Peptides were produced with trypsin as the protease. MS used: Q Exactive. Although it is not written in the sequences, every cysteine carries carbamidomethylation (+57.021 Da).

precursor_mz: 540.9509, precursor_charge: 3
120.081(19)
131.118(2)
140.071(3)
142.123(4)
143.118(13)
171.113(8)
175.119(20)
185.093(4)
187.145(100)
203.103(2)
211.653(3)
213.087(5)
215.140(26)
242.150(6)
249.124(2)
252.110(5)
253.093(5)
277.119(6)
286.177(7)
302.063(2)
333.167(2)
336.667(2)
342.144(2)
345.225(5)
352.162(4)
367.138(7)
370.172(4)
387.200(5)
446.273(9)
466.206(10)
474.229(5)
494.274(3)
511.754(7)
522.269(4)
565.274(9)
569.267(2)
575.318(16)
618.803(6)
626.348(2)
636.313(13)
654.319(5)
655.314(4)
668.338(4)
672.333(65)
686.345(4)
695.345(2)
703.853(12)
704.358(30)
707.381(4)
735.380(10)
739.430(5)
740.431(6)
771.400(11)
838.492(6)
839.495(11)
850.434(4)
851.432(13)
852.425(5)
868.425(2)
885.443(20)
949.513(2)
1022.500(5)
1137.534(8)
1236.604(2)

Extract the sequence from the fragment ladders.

The precursor at m/z 540.9509, charge 3+, has a neutral mass of 1619.831 Da.

Starting from water plus a proton (19.018), the y series reads from the C-terminus:
y1 175.119: +156.101 = R
y3 387.200: +212.081 = a gap that fits D + P (order open)
y4 474.229: +87.029 = S
y6 672.333: +198.104 = a gap that fits P + T (order open)
y7 771.400: +99.067 = V
y8 885.443: +114.043 = N
y9 1022.500: +137.057 = H
y10 1137.534: +115.034 = D
y11 1236.604: +99.070 = V
MH+ minus the last y ion: 384.23 = an unassigned stretch

b ladder, read from the N-terminal end, beginning with a proton (1.007):
b2 215.140: +214.133 = a gap that fits L/I + T (order open)
b3 286.177: +71.037 = A
b 850.434: +564.257 = an unassigned stretch
b 949.513: +99.079 = V

Across the two ladders, b 286.177 to the complement of y 1236.604: 99.06 = V

That gives [gap 214.133]AVVDHNV[gap 198.104]S[gap 212.081]R; these steps do not settle the rest.

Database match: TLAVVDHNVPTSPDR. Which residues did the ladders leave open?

214.133: TL, 214.132 by calculation
198.104: PT, 198.100 by calculation
212.081: PD, 212.080 by calculation
Peptide mass: 1619.827 Da (calculated).

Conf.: high
Fragment assignments: internal AV-CO 143.12 | internal AV 171.11 | y1 175.12 | internal SP 185.09 | a2 187.15 | internal PD 213.09 | b2 215.14 | internal HN 252.11 | internal DH 253.09 | b3 286.18 | y6^2 336.67 | internal VDH 352.16 | internal DHN 367.14 | y3-NH3 370.17 | y3 387.20 | internal VDHN 466.21 | y4 474.23 | y9^2 511.75 | y10^2 569.27 | y11^2 618.80 | y6-H2O 654.32 | y6-NH3 655.31 | y12^2 668.34 | y6 672.33 | y13-NH3^2 695.35 | y13^2 703.85 | y7 771.40 | b8 850.43 | y8-NH3 868.43 | y8 885.44 | b9 949.51 | y9 1022.50 | y10 1137.53 | y11 1236.60
Likely co-fragmented peptide: ETFEETGLR/2 at m/z 541.26, with y3 345.23 | y4 446.27 | y5 575.32 | y6 704.36 | y7 851.43